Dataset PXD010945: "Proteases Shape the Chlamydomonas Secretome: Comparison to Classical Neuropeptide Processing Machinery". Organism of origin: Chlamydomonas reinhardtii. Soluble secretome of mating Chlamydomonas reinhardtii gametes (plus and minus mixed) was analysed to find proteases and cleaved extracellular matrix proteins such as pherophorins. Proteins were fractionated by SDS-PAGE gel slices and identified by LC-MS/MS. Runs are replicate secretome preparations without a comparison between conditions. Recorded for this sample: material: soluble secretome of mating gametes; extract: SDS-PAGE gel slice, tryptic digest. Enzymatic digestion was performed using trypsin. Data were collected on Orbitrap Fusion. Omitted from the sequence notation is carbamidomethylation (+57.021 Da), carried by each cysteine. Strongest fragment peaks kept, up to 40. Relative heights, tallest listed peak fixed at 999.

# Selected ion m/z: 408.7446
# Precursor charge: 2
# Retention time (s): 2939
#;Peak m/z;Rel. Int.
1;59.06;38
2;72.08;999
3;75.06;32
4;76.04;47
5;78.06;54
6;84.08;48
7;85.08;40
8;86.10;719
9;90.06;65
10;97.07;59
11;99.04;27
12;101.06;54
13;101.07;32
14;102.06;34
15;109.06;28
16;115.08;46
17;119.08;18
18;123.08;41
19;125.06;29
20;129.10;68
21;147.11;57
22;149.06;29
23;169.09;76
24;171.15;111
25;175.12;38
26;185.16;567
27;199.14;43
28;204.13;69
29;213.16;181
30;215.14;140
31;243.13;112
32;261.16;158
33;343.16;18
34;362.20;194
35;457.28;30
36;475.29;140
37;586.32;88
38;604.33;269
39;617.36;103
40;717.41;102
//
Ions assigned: y(1) = 147.11, y(2) = 204.13, y(3) = 261.16, y(4) = 362.20, y(5) = 475.29, y(6) = 604.33, y(7) = 717.41, b(2) = 213.16, y(1)-H2O = 129.10, y(5)-H2O = 457.28, y(6)-H2O = 586.32, a(2) = 185.16, internal LT = 215.14, internal LE = 243.13, immonium V = 72.08, immonium K-NH3 = 84.08, immonium L/I = 86.10, immonium E = 102.06
Sequences that fit:
#1 VLELTGGK (confidence 99%)
Mass error: -0.8 ppm
Bond coverage: 7 of 7
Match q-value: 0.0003
From protein: Enoyl reductase (ER) domain-containing protein (CHLRE_11g476550v5, A8J6Y3)
Species: Chlamydomonas reinhardtii